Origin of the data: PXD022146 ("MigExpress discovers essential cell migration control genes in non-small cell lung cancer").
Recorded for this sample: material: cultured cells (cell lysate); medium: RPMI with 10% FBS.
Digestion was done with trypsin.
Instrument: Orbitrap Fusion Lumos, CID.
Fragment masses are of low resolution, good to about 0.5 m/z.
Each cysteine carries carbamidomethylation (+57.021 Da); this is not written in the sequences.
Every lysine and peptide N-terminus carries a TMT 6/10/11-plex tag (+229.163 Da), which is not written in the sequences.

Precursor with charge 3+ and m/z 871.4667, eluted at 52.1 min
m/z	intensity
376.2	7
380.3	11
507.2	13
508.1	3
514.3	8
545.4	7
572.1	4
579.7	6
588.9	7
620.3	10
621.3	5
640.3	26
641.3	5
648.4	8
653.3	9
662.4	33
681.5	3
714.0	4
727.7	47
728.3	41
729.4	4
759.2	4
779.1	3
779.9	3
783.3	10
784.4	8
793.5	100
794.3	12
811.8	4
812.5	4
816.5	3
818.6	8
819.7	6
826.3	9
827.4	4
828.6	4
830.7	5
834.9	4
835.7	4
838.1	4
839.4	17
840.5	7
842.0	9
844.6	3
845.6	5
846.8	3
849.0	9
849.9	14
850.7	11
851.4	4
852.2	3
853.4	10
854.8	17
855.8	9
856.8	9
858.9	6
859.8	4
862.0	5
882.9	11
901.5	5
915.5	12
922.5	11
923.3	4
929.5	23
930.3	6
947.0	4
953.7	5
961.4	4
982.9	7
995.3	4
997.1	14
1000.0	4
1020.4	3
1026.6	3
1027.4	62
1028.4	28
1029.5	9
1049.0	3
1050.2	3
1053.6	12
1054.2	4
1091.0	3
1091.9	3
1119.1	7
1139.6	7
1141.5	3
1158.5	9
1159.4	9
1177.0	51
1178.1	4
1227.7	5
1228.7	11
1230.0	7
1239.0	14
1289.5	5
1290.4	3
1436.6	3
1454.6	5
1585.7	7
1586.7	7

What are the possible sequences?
{"GKDAMQSFMMPFYLMK": "99%"}

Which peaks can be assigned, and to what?
m/z 376.2: y1+
m/z 380.3: b3++
m/z 507.2: y2+
m/z 508.1: y2+ isotope
m/z 620.3: y3+
m/z 621.3: y3+ isotope
m/z 653.3: b8-H2O++
m/z 662.4: b8++
m/z 727.7: b9++
m/z 783.3: y4+
m/z 793.5: b10++
m/z 812.5: b4-H2O+
m/z 826.3: y11++
m/z 842.0: b11++
m/z 882.9: y12-H2O++
m/z 915.5: b12++
m/z 961.4: b5+
m/z 997.1: b13++
m/z 1027.4: y6+
m/z 1028.4: y6+ isotope
m/z 1053.6: b14++
m/z 1119.1: b15++
m/z 1141.5: y7-NH3+
m/z 1158.5: y7+
m/z 1289.5: y8+
m/z 1290.4: y8+ isotope
m/z 1454.6: b9+
m/z 1585.7: b10+
m/z 1586.7: b10+ isotope

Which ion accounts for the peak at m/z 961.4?
What appears at m/z 961.4 is b5+, namely the first 5 residues (GKDAM), charge 1+.

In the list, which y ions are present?
y1, y2, y3, y4, y6, y7, y8 and y11.